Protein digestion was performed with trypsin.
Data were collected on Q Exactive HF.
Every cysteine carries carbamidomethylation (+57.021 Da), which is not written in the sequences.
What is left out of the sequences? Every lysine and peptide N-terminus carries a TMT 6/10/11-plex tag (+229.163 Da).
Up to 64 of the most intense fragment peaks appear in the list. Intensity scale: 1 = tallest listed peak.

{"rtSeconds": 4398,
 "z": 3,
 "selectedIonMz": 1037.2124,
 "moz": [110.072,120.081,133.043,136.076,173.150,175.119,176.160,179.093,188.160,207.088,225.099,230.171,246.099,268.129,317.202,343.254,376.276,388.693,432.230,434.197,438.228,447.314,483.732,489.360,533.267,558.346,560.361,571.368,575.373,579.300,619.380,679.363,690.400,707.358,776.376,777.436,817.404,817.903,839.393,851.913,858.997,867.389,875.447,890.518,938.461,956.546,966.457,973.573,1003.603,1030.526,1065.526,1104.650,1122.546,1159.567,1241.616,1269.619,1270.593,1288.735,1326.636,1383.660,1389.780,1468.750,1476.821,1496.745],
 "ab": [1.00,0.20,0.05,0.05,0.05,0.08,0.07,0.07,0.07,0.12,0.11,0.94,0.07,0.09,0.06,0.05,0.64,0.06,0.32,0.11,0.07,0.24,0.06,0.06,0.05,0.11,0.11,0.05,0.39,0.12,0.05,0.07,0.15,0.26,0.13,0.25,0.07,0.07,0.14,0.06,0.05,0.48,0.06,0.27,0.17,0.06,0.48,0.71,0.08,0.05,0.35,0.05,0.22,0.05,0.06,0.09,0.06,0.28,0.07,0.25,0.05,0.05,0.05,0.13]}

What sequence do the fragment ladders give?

In neutral form, the 3+ precursor at m/z 1037.2124 has a mass of 3108.615 Da.

Stepping through the y ions from the C-terminus, beginning from water plus a proton (19.018):
y1 376.276: +357.258 = K(+229.16)
y2 447.314: +71.038 = A
y3 575.373: +128.059 = Q
y4 690.400: +115.027 = D
y5 777.436: +87.036 = S
y6 890.518: +113.082 = L/I
y7 1003.603: +113.085 = L/I
y8 1104.650: +101.047 = T
y10 1288.735: +184.085 = maybe P + S; order not shown
y11 1389.780: +101.045 = T
y12 1476.821: +87.041 = S
Last y -> MH+ (whole peptide): 1632.80 = residues left unassigned

b series | from N-terminus | start H+ (1.007):
b1 317.202: +316.195 = S with the terminal +229.16
b2 432.230: +115.028 = D
b3 579.300: +147.070 = F
b4 707.358: +128.058 = Q
b5 867.389: +160.031 = C(+57.02)
b6 966.457: +99.068 = V
b7 1065.526: +99.069 = V
b8 1122.546: +57.020 = G
b9 1269.619: +147.073 = F
b10 1326.636: +57.017 = G
b11 1383.660: +57.024 = G
b12 1496.745: +113.085 = L/I

From b 1496.745, y 1476.821 and the neutral mass: 137.06 = H

These steps get as far as SDFQCVVGFGGLHST{184.085}TLLSDQAK, leaving the gaps open. Mass does not tell L from I, so L stands for either.

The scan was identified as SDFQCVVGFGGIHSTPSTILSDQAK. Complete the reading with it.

The gap of 184.085 is PS, calculated 184.085.
Calculated mass 3108.596 Da; observed 3108.615 Da.

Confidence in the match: 99%
Marked peaks: immonium H (110.072); cleaved tag (230.171); y1 (376.276); b5 (867.389); b6 (966.457); y3 (575.373); b7 (1065.526); b2 (432.230); y10 (1288.735); y6 (890.518); b4 (707.358); b11 (1383.660); y5 (777.436); y2 (447.314); b8 (1122.546); immonium F (120.081); a6 (938.461); y4 (690.400); a5 (839.393); b12 (1496.745); HS-H2O internal (207.088); b3 (579.300); y3-NH3 (558.346); HS internal (225.099); b9 (1269.619); y7 (1003.603); b13++ 13C (817.903); b10 (1326.636); b13++ (817.404); a4 (679.363); b1 (317.202); b14-H2O++ (851.913); a9 (1241.616); a12 (1468.750); y12 (1476.821); immonium C(cam) (133.043); y11 (1389.780); y8 (1104.650)